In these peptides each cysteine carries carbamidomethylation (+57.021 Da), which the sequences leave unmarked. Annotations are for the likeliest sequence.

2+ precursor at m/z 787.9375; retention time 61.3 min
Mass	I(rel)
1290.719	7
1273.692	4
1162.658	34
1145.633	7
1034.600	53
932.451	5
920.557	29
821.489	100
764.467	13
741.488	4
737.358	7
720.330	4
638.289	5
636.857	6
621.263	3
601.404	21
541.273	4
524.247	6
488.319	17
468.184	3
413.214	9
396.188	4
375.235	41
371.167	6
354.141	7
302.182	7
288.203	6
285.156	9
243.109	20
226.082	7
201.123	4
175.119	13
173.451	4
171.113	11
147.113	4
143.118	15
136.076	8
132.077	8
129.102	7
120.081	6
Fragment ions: y1 175.119, y2 288.203, y3 375.235, y4 488.319, y5 601.404, y6 764.467, y7 821.489, y8 920.557, y9 1034.600, y10 1162.658, y11 1290.719, b2 171.113, b3 285.156, b4 413.214, b5 541.273, y10-NH3 1145.633, y11-NH3 1273.692, y11-H2O++ 636.857, b4-NH3 396.188, b5-NH3 524.247, b6-NH3 638.289, b7-NH3 737.358, a2 143.118, internal IS 201.123, internal NQ 243.109, internal NQQ 371.167, Imm-Y 136.076
Putative peptide: GLNQQNVGYLISLR
Confidence: high
Mods: none; Molecular formula: C69H115N21O21; Monoisotopic mass: 1573.8576 Da; Explained intensity: 87%; Protein: FlgJ/Bax-like protein (SMUL_0127, A0AA86DY86); Protein positions: 77-90; Organism: Sulfurospirillum multivorans; Precursor neutral mass: 1573.860 Da

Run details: Species in the dataset: Sulfurospirillum multivorans and Sulfurospirillum cavolei NBRC 109482. Recorded for this sample: material: cells; extract: crude extract, short SDS gel cleanup. Digested with trypsin. How were the spectra acquired? On Orbitrap Fusion, using HCD.